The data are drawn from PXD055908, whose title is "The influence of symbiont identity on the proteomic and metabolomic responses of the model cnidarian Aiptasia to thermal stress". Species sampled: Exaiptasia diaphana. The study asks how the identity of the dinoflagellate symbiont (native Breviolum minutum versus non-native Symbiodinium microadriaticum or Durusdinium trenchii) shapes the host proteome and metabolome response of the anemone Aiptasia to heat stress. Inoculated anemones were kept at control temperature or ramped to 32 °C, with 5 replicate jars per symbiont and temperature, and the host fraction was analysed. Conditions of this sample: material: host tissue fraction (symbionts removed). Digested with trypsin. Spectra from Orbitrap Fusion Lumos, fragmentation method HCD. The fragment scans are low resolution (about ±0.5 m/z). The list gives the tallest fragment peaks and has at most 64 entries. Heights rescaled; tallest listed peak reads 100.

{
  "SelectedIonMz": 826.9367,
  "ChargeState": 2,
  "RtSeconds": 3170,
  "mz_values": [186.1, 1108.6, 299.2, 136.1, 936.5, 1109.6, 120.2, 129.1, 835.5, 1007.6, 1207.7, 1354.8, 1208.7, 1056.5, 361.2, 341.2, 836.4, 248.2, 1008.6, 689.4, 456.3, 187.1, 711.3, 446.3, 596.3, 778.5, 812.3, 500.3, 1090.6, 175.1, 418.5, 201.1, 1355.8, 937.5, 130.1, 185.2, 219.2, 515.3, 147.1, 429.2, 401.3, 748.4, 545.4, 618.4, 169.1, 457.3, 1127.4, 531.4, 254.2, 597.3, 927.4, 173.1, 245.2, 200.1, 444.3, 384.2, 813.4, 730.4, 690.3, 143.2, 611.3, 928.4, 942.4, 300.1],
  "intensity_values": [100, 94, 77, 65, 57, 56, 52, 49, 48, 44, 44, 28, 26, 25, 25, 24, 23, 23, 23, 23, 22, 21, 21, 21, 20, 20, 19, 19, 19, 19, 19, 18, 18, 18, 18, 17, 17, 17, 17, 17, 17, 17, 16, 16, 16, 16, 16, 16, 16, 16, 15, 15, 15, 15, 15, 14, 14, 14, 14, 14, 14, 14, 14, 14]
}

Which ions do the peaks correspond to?
120.2 = imm F; 129.1 = y1-H2O+; 147.1 = y1+; 169.1 = b2-NH3+; 186.1 = b2+; 248.2 = y2+; 299.2 = b3+; 361.2 = y3+; 418.5 = y8++; 429.2 = b4-NH3+; 446.3 = b4+; 531.4 = y5+; 545.4 = b5+; 618.4 = y6+; 689.4 = a7+; 778.5 = y7+; 835.5 = y8+; 836.4 = y8+ isotope; 936.5 = y9+; 937.5 = y9+ isotope; 1007.6 = y10+; 1008.6 = y10+ isotope; 1090.6 = y11-H2O+; 1108.6 = y11+; 1109.6 = y11+ isotope; 1207.7 = y12+; 1208.7 = y12+ isotope; 1354.8 = y13+; 1355.8 = y13+ isotope

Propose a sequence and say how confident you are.
ANIFVTATGC(cam)SGIITK
Match probability: 99%
Other contenders: none found